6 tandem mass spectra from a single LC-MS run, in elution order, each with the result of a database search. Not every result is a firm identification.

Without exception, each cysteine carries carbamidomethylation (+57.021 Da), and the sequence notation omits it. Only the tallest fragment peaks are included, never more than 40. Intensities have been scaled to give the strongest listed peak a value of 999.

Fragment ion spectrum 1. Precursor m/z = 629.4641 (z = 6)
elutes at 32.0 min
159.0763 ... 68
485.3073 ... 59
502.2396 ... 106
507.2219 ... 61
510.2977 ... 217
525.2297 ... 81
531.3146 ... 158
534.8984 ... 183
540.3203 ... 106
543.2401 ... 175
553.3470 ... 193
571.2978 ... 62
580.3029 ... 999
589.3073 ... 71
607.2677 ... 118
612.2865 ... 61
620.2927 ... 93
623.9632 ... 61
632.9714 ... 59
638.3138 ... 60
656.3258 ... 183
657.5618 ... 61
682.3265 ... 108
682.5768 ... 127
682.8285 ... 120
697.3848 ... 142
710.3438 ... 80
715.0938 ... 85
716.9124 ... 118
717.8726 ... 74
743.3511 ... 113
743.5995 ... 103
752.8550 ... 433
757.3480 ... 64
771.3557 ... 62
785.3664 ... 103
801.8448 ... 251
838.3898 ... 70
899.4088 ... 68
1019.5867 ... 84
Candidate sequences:
1. ESEKSLENETLNKEEDCHS(ph)PTSKPPKPDQPLK (0.30)
2. ESEKS(ph)LENETLNKEEDCHSPTSKPPKPDQPLK (0.10)
3. ES(ph)EKSLENETLNKEEDCHSPTSKPPKPDQPLK (0.10)
4. ESEKSLENET(ph)LNKEEDCHSPTSKPPKPDQPLK (0.05)
5. something else (0.45)
Interpreted peaks, assuming the first: 510.2977 y9++; 656.3258 b6-H2O+; 543.2401 b5-H2O+; 697.3848 y6+; 716.9124 y13++; 743.3511 b13-NH3++; 785.3664 b7-H2O+; 1019.5867 y9+; 899.4088 b8-H2O+; 757.3480 y19+++; 485.3073 y4+; 632.9714 y16+++

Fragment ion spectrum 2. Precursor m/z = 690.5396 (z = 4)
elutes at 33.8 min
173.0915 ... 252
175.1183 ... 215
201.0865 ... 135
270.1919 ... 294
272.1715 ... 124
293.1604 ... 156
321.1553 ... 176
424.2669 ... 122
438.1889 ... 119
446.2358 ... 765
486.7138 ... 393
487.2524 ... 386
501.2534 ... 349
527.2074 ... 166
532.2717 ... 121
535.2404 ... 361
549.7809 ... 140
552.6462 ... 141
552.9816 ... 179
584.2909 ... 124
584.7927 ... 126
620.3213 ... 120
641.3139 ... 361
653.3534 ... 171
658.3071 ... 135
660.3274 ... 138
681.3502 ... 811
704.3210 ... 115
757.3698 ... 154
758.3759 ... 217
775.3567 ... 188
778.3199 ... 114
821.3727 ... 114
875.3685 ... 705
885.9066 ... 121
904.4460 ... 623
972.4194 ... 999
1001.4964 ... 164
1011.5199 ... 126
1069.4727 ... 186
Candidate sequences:
1. AEGYEKTDDVS(ph)EKTS(ph)LADQEEVR (0.15)
2. AEGYEKT(ph)DDVSEKTS(ph)LADQEEVR (0.10)
3. AEGYEKT(ph)DDVS(ph)EKTSLADQEEVR (0.05)
4. AEGYEKTDDVS(ph)EKT(ph)SLADQEEVR (0.05)
5. something else (0.65)
Interpreted peaks, assuming the first: 173.0915 a2+; 175.1183 y1+; 775.3567 y6+; 660.3274 y5+; 201.0865 b2+; 532.2717 y4+

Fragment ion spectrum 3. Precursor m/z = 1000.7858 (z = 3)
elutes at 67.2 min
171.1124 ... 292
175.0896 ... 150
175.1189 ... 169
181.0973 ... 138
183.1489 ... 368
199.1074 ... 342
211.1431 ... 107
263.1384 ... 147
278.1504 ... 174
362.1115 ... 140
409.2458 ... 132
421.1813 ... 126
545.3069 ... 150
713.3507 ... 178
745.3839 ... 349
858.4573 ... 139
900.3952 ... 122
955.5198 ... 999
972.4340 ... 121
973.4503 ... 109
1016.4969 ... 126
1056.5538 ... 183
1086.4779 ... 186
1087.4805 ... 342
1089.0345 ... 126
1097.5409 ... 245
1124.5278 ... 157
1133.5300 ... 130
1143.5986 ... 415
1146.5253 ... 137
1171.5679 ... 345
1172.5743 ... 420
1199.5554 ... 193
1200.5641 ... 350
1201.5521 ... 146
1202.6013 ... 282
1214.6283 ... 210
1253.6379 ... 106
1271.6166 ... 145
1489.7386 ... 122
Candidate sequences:
1. MAPTPIPTRS(ph)PS(ph)DSSTASTPIAEQIER (0.20)
2. MAPTPIPT(ph)RS(ph)PSDSSTASTPIAEQIER (0.15)
3. MAPT(ph)PIPTRS(ph)PSDSSTASTPIAEQIER (0.10)
4. MAPTPIPTRS(ph)PSDS(ph)STASTPIAEQIER (0.10)
5. something else (0.45)
Interpreted peaks, assuming the first: 955.5198 y8+; 1143.5986 y10+; 745.3839 y6+; 1087.4805 y19-H2O++; 1214.6283 y11+; 1056.5538 y9+; 175.1189 y1+; 545.3069 y4+; 175.0896 a2+; 858.4573 y7+; 1146.5253 y21-H3PO4++; 409.2458 internal PTPI; 1489.7386 y14+

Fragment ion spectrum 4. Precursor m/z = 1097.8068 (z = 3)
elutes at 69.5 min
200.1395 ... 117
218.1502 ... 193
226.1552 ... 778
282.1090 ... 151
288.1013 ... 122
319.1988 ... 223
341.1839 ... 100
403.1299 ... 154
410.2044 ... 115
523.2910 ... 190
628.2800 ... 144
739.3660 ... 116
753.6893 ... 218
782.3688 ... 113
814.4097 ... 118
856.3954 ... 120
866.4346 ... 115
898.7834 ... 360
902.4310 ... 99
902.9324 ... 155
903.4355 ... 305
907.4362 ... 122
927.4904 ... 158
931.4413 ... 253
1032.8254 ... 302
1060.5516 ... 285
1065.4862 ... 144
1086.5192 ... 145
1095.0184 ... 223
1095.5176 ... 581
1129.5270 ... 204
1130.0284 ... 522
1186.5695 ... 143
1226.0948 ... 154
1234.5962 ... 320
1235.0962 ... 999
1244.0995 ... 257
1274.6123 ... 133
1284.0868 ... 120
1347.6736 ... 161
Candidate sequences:
1. S(ph)MSDPKPLS(ph)PTADESSRAPFQYSEGFTAK (0.50)
2. SMS(ph)DPKPLS(ph)PTADESSRAPFQYSEGFTAK (0.35)
Interpreted peaks, assuming the first: 1130.0284 y21-H3PO4++ 13C; 1234.5962 y23-H3PO4++; 903.4355 y16++ 13C; 319.1988 y3+; 1095.0184 y20++; 1129.5270 y21-H3PO4++; 218.1502 y2+; 523.2910 y5+; 902.9324 y16++; 403.1299 b4-H3PO4+; 628.2800 b6-H3PO4+; 1274.6123 y11+; 288.1013 b3-H3PO4+; 200.1395 y2-H2O+; 739.3660 y7+; 341.1839 internal DPK; 902.4310 y8+

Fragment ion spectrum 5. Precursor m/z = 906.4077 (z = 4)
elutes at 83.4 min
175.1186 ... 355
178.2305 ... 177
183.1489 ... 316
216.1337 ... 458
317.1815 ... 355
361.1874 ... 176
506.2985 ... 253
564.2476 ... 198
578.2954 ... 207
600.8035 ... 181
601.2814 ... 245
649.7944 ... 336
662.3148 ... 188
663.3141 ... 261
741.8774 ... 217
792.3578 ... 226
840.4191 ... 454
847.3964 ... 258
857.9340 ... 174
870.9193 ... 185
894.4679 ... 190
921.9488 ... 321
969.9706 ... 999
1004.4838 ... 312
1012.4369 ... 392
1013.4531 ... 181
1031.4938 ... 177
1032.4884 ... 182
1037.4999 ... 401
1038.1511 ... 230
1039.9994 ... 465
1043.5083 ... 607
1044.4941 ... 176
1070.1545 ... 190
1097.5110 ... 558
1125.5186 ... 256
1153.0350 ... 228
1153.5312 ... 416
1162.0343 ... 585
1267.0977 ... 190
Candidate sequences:
1. SKTPPSNLS(ph)PIEDAS(ph)PTEELRQAAEMEELHR (0.65)
2. SKTPPS(ph)NLSPIEDAS(ph)PTEELRQAAEMEELHR (0.25)
Interpreted peaks, assuming the first: 969.9706 y16++; 1162.0343 y20-H3PO4++; 1097.5110 y19-H3PO4++; 1039.9994 y18-H3PO4++; 216.1337 b2+; 317.1815 b3+; 175.1186 y1+; 1004.4838 y17-H3PO4++; 741.8774 y12++; 894.4679 b9-H3PO4+; 1267.0977 y22-H3PO4++; 870.9193 y14++

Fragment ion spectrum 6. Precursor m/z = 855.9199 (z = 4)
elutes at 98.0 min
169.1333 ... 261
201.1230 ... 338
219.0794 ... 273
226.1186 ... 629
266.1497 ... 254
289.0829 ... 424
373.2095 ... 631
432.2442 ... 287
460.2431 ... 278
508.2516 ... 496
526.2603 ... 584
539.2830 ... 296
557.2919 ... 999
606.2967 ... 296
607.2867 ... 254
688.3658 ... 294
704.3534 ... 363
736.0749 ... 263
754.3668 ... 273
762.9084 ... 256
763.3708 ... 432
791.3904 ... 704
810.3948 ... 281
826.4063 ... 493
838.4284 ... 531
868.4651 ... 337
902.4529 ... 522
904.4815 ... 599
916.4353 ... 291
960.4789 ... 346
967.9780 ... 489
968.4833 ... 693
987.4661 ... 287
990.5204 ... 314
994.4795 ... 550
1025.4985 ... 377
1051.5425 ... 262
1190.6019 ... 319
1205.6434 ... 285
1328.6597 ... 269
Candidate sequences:
1. ILDPNSGEPAPVLSS(ph)PTPTDLSTFLSFPSPEK (0.35)
2. ILDPNSGEPAPVLSSPT(ph)PTDLSTFLSFPSPEK (0.15)
3. ILDPNSGEPAPVLSSPTPTDLS(ph)TFLSFPSPEK (0.15)
4. ILDPNSGEPAPVLS(ph)SPTPTDLSTFLSFPSPEK (0.10)
5. something else (0.25)
Interpreted peaks, assuming the first: 557.2919 y5+; 791.3904 y7+; 373.2095 y3+; 904.4815 y8+; 994.4795 b10+; 826.4063 b8+; 704.3534 y6+; 1190.6019 b12+; 539.2830 y5-H2O+; 460.2431 y4+; 1051.5425 y9+; 266.1497 internal PAP

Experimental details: The sample is from Mus musculus. Sample conditions: strain: C57; material: sensorimotor cortex homogenate; treatment: alpha-synuclein preformed fibrils; time: 3 months post-injection; extract: phosphopeptide enrichment (PolyMAC). Cleavage enzyme: trypsin. MS instrument: Orbitrap Fusion Lumos | fragmentation: HCD.